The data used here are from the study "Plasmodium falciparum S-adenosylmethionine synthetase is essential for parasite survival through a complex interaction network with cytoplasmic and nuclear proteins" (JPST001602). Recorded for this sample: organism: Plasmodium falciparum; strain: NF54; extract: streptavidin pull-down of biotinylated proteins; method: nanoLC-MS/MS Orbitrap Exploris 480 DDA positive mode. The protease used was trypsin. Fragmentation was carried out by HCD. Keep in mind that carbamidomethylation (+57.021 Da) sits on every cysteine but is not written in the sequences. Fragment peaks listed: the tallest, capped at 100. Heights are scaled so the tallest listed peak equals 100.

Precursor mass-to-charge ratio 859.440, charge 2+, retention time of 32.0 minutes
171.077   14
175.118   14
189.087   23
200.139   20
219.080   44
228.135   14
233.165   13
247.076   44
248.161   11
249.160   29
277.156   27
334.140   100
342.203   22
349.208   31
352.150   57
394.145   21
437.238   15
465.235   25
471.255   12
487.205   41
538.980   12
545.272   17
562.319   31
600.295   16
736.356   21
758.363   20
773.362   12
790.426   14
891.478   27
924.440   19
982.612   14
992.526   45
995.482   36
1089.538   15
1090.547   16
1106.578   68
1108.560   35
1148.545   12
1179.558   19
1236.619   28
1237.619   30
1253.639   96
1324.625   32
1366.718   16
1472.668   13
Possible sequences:
1. TSYLFNTTDINVTTK, probability 99%
Calculated mass: 1716.8570 Da
Intensity explained: 62%
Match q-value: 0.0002
Observed mass: 1716.865 Da
Stretches of unproven order: T1-S2, D9-I10, N11-V12, T14-K15
Peak labels: 171.077 [b2-H2O]; 189.087 [b2]; 200.139 [int(IN-CO)]; 228.135 [int(IN)]; 248.161 [y2]; 249.160 [int(YL-CO)]; 277.156 [int(YL)]; 334.140 [b3-H2O]; 349.208 [y3]; 352.150 [b3]; 437.238 [y8-H2O 2+]; 465.235 [b4]; 545.272 [y10-NH3 2+]; 562.319 [y5]; 790.426 [y7]; 891.478 [y8]; 992.526 [y9]; 1089.538 [y10-NH3]; 1090.547 [y10-NH3 isotope]; 1106.578 [y10]; 1236.619 [y11-NH3]; 1237.619 [y11-NH3 isotope]; 1253.639 [y11]; 1366.718 [y12]